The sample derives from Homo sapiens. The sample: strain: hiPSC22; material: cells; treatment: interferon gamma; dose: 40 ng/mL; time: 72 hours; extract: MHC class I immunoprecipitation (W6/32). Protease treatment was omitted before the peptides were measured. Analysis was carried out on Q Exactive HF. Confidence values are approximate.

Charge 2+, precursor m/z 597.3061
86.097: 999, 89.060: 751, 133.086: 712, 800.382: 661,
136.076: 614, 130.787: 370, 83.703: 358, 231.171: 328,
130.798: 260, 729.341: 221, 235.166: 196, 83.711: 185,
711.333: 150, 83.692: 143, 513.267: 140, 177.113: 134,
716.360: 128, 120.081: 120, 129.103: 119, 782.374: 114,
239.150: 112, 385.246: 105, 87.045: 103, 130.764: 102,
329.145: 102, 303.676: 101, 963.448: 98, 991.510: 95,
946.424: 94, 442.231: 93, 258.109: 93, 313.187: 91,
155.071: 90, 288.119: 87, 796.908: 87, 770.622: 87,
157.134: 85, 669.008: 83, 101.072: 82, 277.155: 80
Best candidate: ALQEASEAYLV - 99%
Chemical formula: C53H84N12O19 | Precursor mass error: +0.1 ppm | Matched intensity: 48% | Cleavages seen: 6 of 10 | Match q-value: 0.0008 | Precursor neutral mass: 1192.598 Da
Matched peaks:
86.097: 999 "L/I immonium", 89.060: 751 "unknown", 133.086: 712 "unknown", 800.382: 661 "b8",
136.076: 614 "Y immonium", 130.787: 370 "unknown", 83.703: 358 "unknown", 231.171: 328 "y2",
130.798: 260 "unknown", 729.341: 221 "b7", 235.166: 196 "unknown", 83.711: 185 "unknown",
711.333: 150 "b7-18", 83.692: 143 "unknown", 513.267: 140 "b5", 177.113: 134 "unknown",
716.360: 128 "unknown", 120.081: 120 "unknown", 129.103: 119 "unknown", 782.374: 114 "b8-18",
239.150: 112 "unknown", 385.246: 105 "unknown", 87.045: 103 "unknown", 130.764: 102 "unknown",
329.145: 102 "QEA internal", 303.676: 101 "unknown", 963.448: 98 "b9", 991.510: 95 "unknown",
946.424: 94 "b9-17", 442.231: 93 "b4", 258.109: 93 "QE internal", 313.187: 91 "b3",
155.071: 90 "unknown", 288.119: 87 "EAS internal", 796.908: 87 "unknown", 770.622: 87 "unknown",
157.134: 85 "a2", 669.008: 83 "unknown", 101.072: 82 "Q immonium", 277.155: 80 "YL internal"